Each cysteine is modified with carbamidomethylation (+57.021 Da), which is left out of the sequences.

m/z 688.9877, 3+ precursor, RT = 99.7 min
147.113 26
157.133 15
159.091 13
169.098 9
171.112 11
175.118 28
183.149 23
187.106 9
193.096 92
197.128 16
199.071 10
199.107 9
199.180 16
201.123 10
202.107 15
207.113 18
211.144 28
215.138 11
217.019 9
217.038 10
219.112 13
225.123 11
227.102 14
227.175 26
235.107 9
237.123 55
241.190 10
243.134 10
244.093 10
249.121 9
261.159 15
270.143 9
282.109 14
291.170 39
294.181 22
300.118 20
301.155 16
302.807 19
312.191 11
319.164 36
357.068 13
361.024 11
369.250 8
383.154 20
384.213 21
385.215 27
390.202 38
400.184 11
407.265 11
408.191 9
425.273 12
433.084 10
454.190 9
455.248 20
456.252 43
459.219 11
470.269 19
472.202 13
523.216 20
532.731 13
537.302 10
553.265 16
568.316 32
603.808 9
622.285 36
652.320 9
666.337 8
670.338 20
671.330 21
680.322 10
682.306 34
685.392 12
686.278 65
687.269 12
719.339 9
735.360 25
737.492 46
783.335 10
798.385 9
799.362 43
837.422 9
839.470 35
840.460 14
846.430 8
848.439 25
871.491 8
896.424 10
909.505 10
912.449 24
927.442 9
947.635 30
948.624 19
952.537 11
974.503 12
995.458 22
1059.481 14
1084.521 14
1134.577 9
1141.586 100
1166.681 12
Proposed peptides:
* [Acetyl]-LYAYEPSDTALLYDNM[Oxidation]K - strong
Cleavages seen: 11 of 16; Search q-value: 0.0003; Species: Mus musculus; Residues whose order the peaks leave open: L1-Y2, P6-D8, T9-A10, N15-M16
Annotated peaks: 147.11 = y1, 282.11 = int PSD-H2O, 291.17 = a2, 300.12 = int PSD, 301.16 = b2-H2O, 319.16 = b2, 390.20 = b3, 400.18 = y6 2+, 408.19 = y3, 459.22 = y4-CH4SO, 472.20 = int PSDTA, 523.22 = y4, 553.27 = b4, 622.29 = y5-CH4SO, 682.31 = b5, 686.28 = y5, 735.36 = y6-CH4SO, 799.36 = y6, 912.45 = y7, 1084.52 = y9

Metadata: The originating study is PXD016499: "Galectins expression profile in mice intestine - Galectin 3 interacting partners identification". Material from Mus musculus was analysed. Recorded for this sample: strain: C57BL/6; material: jejunum enterocytes. The enzyme used for digestion was trypsin. Which fragmentation method? HCD.